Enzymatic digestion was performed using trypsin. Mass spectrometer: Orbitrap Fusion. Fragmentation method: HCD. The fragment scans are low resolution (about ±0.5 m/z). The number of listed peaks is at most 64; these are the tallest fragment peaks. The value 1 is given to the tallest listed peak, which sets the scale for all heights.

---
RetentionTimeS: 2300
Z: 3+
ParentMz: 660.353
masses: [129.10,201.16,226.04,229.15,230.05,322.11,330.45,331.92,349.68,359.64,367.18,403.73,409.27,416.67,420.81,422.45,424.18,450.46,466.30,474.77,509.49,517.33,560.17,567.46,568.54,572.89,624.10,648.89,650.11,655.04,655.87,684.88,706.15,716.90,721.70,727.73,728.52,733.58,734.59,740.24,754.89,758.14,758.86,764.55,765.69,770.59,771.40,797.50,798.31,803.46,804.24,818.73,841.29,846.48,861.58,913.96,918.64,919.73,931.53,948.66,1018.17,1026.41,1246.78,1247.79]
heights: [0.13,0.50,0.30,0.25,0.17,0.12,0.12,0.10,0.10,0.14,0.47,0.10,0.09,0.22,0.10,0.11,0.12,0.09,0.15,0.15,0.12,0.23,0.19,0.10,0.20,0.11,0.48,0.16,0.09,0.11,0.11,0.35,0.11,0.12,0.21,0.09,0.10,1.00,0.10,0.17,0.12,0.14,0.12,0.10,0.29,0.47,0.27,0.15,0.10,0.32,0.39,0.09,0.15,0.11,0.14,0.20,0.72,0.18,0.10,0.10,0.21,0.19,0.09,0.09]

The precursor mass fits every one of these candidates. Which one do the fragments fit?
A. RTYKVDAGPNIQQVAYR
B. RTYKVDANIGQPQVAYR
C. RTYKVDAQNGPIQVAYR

Option B. Matched b and y ions stand at 6 for A, 13 for B and 9 for C.

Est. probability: 0.99
What each peak is: 733.58 is y6 | 918.64 is y8 | 624.10 is b11++ | 367.18 is y6++ | 560.17 is b10++ | 919.73 is y8 13C | 474.77 is b8++ | 861.58 is y7 or y15++ | 129.10 is a1 | 734.59 is y6 13C | 948.66 is b8 | 409.27 is y3 | 1246.78 is b11